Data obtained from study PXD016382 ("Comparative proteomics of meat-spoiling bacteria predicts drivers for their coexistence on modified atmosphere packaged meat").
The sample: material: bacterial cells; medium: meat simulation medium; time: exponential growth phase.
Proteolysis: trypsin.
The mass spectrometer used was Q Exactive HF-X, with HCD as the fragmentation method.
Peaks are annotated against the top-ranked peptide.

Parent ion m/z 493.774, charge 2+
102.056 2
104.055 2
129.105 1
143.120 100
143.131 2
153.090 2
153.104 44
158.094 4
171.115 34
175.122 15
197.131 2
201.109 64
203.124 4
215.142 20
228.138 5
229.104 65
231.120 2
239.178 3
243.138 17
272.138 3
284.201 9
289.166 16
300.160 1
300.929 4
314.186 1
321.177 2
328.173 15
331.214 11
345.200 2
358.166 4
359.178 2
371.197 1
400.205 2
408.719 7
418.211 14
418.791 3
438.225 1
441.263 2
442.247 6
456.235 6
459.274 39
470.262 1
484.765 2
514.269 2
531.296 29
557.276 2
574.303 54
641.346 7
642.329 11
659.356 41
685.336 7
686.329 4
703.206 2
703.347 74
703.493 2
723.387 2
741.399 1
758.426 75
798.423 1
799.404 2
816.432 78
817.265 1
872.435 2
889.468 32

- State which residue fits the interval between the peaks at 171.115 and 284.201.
  The difference is 113.086, which corresponds to leucine or isoleucine (L/I), residue mass 113.084.

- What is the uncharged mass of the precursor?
  The expression (m/z − 1.00728) × 2 evaluates to 985.533 Da.

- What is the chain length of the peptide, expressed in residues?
  9 residues.

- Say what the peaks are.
  y1 = 175.12, y3 = 331.21, y4 = 459.27, y5 = 574.30, y6 = 703.35, y7 = 816.43, y7^2 = 408.72, b2 = 171.12, b3 = 284.20, y1-NH3 = 158.09, y3-NH3 = 314.19, y4-H2O = 441.26, y4-NH3 = 442.25, y5-NH3 = 557.28, y6-H2O = 685.34, y7-H2O = 798.42, y7-NH3 = 799.40, y7-NH3^2 = 400.21, b2-H2O = 153.10, a2 = 143.12, prec-H2O^2 = 484.77, int(LE-CO) = 215.14, int(LE) = 243.14, int(LED) = 358.17, immonium E = 102.06

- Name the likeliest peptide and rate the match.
  GILEDQGVR
Certainty: firm, 99%
Could also be: -

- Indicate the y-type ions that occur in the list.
  y1, y3, y4, y5, y6 and y7.

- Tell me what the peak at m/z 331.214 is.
  The m/z 331.214 peak is y3, meaning the last 3 residues (GVR), charge 1+.

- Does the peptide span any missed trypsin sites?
  None were missed.

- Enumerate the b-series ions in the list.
  b2 and b3.